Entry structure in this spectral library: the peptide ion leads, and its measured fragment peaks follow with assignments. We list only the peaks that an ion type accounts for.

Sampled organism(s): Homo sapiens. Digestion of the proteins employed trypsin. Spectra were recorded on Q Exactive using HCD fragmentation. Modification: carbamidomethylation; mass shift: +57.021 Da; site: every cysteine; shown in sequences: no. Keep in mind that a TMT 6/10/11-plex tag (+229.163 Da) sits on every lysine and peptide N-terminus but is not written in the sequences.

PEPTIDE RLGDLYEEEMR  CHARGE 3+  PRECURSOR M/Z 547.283
102.06:252 = E immonium
104.05:81 = M immonium
112.09:55 = R-NH3 immonium
136.08:567 = Y immonium
158.09:163 = y1-NH3
175.12:513 = y1
230.17:958 = intact tag
289.13:128 = y2-NH3
306.16:611 = y2
336.21:999 = b4²⁺
392.75:114 = b5²⁺
435.20:130 = y3
474.28:108 = b6²⁺
474.78:116 = b6²⁺ iso1
482.33:59 = b2-NH3
538.80:195 = b7²⁺
539.35:98 = b3-NH3
564.25:254 = y4
603.32:160 = b8²⁺
654.38:418 = b4-NH3
667.84:101 = b9²⁺
671.41:138 = b4
675.28:62 = y5-H2O
693.29:274 = y5
767.46:129 = b5-NH3
856.35:188 = y6
969.44:188 = y7
Estimated probability: 0.99

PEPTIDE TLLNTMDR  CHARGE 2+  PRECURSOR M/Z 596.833
104.05:69 = M immonium
112.09:67 = R-NH3 immonium
158.09:121 = y1-NH3
175.12:999 = y1
198.09:26 = int(NT-H2O)
216.10:43 = int(NT)
230.17:392 = intact tag
247.08:29 = int(MD)
273.12:146 = y2-NH3
290.15:45 = y2
303.22:98 = a1
329.18:33 = int(LNT)
331.22:251 = b1
348.12:24 = int(TMD)
404.16:65 = y3-NH3
416.31:83 = a2
421.19:40 = y3
426.29:26 = b2-H2O
444.30:340 = b2
462.17:27 = int(NTMD)
505.21:22 = y4-NH3
522.24:70 = y4
529.39:55 = a3
557.39:319 = b3
587.83:76 = parent-H2O²⁺
588.32:49 = parent-NH3²⁺
619.25:79 = y5-NH3
636.28:86 = y5
643.44:35 = a4
671.43:357 = b4
744.48:80 = a5
749.36:131 = y6
754.47:71 = b5-H2O
772.48:221 = b5
862.45:159 = y7
875.52:33 = a6
903.52:43 = b6
1018.55:202 = b7
Estimated probability: 0.99

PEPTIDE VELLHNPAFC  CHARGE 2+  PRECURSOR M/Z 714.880
110.07:368 = H immonium
120.08:43 = F immonium
133.04:11 = C(cam) immonium
141.10:55 = int(PA-CO)
169.10:190 = int(PA)
179.05:220 = y1
212.10:79 = int(NP)
224.11:13 = int(HN-CO)
230.17:69 = intact tag
251.15:10 = int(LH)
252.11:100 = int(HN)
283.14:47 = int(NPA)
301.24:34 = a1
316.17:79 = int(PAF)
326.12:241 = y2
329.24:63 = b1
349.16:13 = int(HNP)
365.19:12 = int(LHN)
397.15:25 = y3
411.26:423 = b5²⁺
430.29:29 = a2
458.28:334 = b2
459.28:55 = b6-H2O²⁺
459.77:25 = b6-NH3²⁺
468.28:613 = b6²⁺
494.21:105 = y4
508.29:10 = b7-NH3²⁺
516.81:153 = b7²⁺
543.37:89 = a3
543.81:80 = b8-NH3²⁺
552.33:36 = b8²⁺
571.37:603 = b3
656.46:97 = a4
684.45:999 = b4
793.52:80 = a5
821.51:137 = b5
907.56:28 = a6
935.55:72 = b6
Estimated probability: 0.99